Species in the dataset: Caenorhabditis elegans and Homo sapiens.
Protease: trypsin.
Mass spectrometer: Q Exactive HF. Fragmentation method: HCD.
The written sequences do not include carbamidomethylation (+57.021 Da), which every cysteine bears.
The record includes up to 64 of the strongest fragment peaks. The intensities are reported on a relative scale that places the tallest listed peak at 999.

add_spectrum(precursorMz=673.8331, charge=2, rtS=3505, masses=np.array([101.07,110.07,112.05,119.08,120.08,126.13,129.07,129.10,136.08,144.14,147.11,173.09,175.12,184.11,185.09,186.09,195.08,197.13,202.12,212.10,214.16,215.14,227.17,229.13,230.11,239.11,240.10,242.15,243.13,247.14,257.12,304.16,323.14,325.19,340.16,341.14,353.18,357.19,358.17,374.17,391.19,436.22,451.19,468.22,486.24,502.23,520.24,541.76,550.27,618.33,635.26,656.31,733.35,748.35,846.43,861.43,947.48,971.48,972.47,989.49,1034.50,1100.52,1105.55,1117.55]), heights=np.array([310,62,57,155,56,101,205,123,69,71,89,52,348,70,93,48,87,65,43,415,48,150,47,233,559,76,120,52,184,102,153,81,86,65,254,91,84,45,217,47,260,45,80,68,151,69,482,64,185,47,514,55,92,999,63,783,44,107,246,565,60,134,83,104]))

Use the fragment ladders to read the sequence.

Precursor: m/z 673.8331; charge: 2+; neutral mass: 1345.652 Da.

Series: y; read from: C-terminus; start: water plus a proton (19.018):
y1 175.12: +156.10 = R
y2 304.16: +129.04 = E
y3 391.19: +87.03 = S
y4 520.24: +129.05 = E
y5 635.26: +115.02 = D
y6 748.35: +113.09 = L/I
y7 861.43: +113.08 = L/I
y8 989.49: +128.06 = Q
y9 1117.55: +128.06 = Q
Spacing between the final y ion and MH+: 229.11 = a gap consistent with Q + T

The b series is read from the N-terminus and starts from a proton (1.007):
b? 129.07: +128.06 = a gap consistent with Q, or A + G
b? 230.11: +101.04 = T
b? 358.17: +128.06 = Q
b? 486.24: +128.07 = Q

Sequence with mass gaps: {128.06}TQQLLDESER. Each L may be isoleucine.

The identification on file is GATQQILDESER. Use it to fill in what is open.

128.06: GA, 128.059 by calculation
Its calculated mass is 1345.647 Da, and the precursor gives 1345.652.

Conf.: 99%
Assignments:
748.35 y6
861.43 y7
989.49 y8
230.11 b3
635.26 y5
520.24 y4
212.10 b3-H2O
175.12 y1
101.07 a2
391.19 y3
340.16 b4-H2O
972.47 y8-NH3
229.13 internal QQ-CO
358.17 b4
129.07 b2
550.27 y9-H2O++
257.12 internal QQ
486.24 b5
1100.52 y9-NH3
971.48 y8-H2O
1117.55 y9
341.14 b4-NH3
304.16 y2
502.23 y4-H2O
468.22 b5-H2O
173.09 internal AT
242.15 internal QI
214.16 internal QI-CO
374.17 y3-NH3
227.17 internal IL
202.12 a3